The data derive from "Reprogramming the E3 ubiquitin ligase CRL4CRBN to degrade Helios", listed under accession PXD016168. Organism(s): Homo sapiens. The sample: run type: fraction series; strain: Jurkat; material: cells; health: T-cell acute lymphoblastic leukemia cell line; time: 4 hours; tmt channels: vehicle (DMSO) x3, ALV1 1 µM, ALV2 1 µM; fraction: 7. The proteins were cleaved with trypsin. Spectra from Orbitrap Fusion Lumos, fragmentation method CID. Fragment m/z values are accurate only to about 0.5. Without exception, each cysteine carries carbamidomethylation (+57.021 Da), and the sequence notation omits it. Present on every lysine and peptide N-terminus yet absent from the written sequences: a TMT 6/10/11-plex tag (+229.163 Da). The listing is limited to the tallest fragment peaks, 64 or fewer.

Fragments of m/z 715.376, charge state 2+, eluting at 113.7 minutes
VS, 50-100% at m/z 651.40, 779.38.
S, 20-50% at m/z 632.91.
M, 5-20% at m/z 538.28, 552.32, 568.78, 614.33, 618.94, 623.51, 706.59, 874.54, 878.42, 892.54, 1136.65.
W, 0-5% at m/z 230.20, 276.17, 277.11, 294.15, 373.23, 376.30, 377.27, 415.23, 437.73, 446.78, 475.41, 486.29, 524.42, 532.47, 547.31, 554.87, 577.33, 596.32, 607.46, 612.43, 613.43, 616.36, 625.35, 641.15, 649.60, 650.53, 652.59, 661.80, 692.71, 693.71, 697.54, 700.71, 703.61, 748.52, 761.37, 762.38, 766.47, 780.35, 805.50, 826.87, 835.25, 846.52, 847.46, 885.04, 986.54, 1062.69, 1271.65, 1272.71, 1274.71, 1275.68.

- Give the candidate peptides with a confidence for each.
  - GQHVPGSPFQF (confidence 99%)

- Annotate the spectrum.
  294.15,y2
538.28,y4
625.35,y5
779.38,y7
878.42,y8
552.32,b3
651.40,b4
805.50,b6
892.54,b7
1136.65,b9
568.78,b9^2
632.91,b10^2
276.17,y2-H2O
761.37,y7-H2O
874.54,b7-H2O
623.51,a4
706.59,precursor-H2O^2
652.59,b4+i
780.35,y7+i

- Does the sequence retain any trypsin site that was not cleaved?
  No, none.

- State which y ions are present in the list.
  y2, y4, y5, y7 and y8.

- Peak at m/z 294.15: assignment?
  Assignment for m/z 294.15: y2, i.e. the last 2 residues (QF), charge 1+.